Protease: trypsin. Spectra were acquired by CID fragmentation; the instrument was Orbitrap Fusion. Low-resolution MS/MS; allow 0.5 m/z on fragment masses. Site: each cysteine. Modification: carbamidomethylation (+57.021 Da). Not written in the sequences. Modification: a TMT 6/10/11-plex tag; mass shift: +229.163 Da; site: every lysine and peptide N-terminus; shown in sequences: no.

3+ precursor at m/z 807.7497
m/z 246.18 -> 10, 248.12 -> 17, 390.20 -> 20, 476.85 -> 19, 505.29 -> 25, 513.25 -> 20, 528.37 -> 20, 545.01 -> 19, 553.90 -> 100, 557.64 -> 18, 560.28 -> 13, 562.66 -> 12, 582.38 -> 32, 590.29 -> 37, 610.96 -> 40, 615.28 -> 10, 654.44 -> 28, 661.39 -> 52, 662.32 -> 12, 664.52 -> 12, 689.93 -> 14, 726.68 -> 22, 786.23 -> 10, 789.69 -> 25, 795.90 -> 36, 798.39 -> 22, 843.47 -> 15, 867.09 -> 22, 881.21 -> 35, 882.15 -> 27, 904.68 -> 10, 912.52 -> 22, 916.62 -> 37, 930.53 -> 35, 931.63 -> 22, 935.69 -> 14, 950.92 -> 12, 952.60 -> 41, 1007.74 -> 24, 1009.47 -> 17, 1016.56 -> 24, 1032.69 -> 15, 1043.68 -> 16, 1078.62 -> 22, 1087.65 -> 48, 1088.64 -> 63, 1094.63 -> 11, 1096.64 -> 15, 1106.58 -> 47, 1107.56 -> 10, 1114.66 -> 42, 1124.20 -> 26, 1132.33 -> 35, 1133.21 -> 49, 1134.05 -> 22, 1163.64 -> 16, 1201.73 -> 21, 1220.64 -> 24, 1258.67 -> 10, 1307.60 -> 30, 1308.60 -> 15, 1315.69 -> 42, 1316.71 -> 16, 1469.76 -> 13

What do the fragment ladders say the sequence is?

Precursor record: m/z 807.7497 | charge 3+ | neutral mass 2420.227 Da.

Start at 19.018 (water plus a proton) and follow the y series from the C-terminus:
y ion 390.20: +371.18 = a gap (residues unknown)
y ion 590.29: +200.09 = a gap, perhaps A + E, or L/I + S, or T + V
y ion 661.39: +71.10 = A
y ion 798.39: +137.00 = H
y ion 952.60: +154.21 = a gap, perhaps G + P
y ion 1009.47: +56.87 = G
y ion 1106.58: +97.11 = P
y ion 1163.64: +57.06 = G
y ion 1220.64: +57.00 = G
y ion 1307.60: +86.96 = S
Interval from the last y ion to the full peptide (MH+): 1113.63 = a gap (residues unknown)

In the b series, reading runs from the N-terminus and begins at a proton (1.007):
b ion 528.37: +527.36 = a gap (residues unknown)
b ion 615.28: +86.91 = S
b ion 843.47: +228.19 = a gap, perhaps D + L/I, or E + V, or M + P, or N + N
b ion 930.53: +87.06 = S
b ion 1043.68: +113.15 = L/I
b ion 1114.66: +70.98 = A
b ion 1201.73: +87.07 = S
b ion 1258.67: +56.94 = G
b ion 1315.69: +57.02 = G
b ion 1469.76: +154.07 = a gap, perhaps G + P

That gives <527.36>S<228.19>SLASGGPG<154.21>HA<200.09><371.18>; these steps do not settle the rest. L stands for leucine or isoleucine, which have the same mass.

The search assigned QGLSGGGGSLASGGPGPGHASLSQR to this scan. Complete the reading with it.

- (tmt)-QGL: calculated 527.327, observed 527.36
- GGGG: calculated 228.086, observed 228.19
- PG: calculated 154.074, observed 154.21
- SL: calculated 200.116, observed 200.09
- SQR: calculated 371.192, observed 371.18
Whole peptide: calculated 2420.236 Da, measured 2420.227.

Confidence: firm
Annotated peaks:
553.90: y11(2+)
661.39: y6
1106.58: y11
1114.66: b11
1315.69: b14
952.60: y9
610.96: y13(2+)
916.62: b20(2+)
590.29: y5
881.21: b19(2+)
930.53: b9
582.38: y12(2+)
1307.60: y14
654.44: b5-H2O or y14(2+)
1124.20: b24(2+)
505.29: y10(2+)
1007.74: b22-H2O(2+)
1016.56: b22(2+)
1220.64: y13
931.63: b9+i
798.39: y7
912.52: b9-H2O
1201.73: b12
528.37: b3
390.20: y3
476.85: y9(2+)
1009.47: y10
1163.64: y12
1043.68: b10
1316.71: b14+i
1032.69: y24(2+)
1308.60: y14+i
843.47: b8
1096.64: b11-H2O
689.93: y15(2+)
1469.76: b16
662.32: y6+i
1258.67: b13
615.28: b4
1107.56: y11+i